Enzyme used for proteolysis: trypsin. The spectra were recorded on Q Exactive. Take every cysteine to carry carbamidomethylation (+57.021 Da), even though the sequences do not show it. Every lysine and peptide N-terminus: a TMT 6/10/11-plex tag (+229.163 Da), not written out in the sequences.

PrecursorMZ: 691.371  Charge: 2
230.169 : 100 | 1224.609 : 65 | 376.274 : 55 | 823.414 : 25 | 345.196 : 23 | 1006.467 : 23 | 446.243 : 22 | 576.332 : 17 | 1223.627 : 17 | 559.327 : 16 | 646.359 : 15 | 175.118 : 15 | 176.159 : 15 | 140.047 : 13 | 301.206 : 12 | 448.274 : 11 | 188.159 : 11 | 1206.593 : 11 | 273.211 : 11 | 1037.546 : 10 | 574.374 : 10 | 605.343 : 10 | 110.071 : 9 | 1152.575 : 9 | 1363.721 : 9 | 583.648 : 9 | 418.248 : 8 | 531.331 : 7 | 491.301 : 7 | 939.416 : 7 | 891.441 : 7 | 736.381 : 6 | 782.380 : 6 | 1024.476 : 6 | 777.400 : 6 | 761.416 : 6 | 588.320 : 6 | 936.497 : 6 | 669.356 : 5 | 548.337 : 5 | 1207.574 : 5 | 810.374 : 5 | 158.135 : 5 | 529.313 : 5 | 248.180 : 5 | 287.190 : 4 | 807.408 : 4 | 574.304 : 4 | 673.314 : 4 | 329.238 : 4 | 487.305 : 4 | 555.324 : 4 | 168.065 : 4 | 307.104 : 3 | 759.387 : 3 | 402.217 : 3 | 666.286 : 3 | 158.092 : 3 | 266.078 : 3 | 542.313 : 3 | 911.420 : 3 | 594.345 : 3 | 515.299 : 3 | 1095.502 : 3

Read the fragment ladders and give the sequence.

Precursor (2+) at m/z 691.371: neutral mass 1380.727 Da.

y series from the C-terminal end, starting value H2O + H+ (19.018):
y1 376.274: +357.256 = K(+229.16)
y2 491.301: +115.027 = D
y3 605.343: +114.042 = N
y4 736.381: +131.038 = M
y5 823.414: +87.033 = S
y6 936.497: +113.083 = L/I
y7 1037.546: +101.049 = T
From the final y ion to the full peptide (MH+): 344.19 = D with the terminal +229.16

With a proton (1.007) as the starting point, the b ladder from the N-terminus reads:
b1 345.196: +344.189 = D with the terminal +229.16
b2 446.243: +101.047 = T
b3 559.327: +113.084 = L/I
b4 646.359: +87.032 = S
b5 777.400: +131.041 = M
b6 891.441: +114.041 = N
b7 1006.467: +115.026 = D
Remaining mass between the last b ion and MH+ - H2O: 357.26 = K(+229.16)

Calculated mass 1380.732 Da; matched peptide DTISMNDK. The mass differences alone cannot distinguish L from I.

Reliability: confident, 99%
Identified fragments: 230.169 = cleaved tag; 345.196 = b1; 376.274 = y1; 418.248 = a2; 446.243 = b2; 491.301 = y2; 531.331 = a3; 559.327 = b3; 588.320 = y3-17; 605.343 = y3; 646.359 = b4; 736.381 = y4; 759.387 = b5-18; 777.400 = b5; 823.414 = y5; 891.441 = b6; 936.497 = y6; 1006.467 = b7; 1037.546 = y7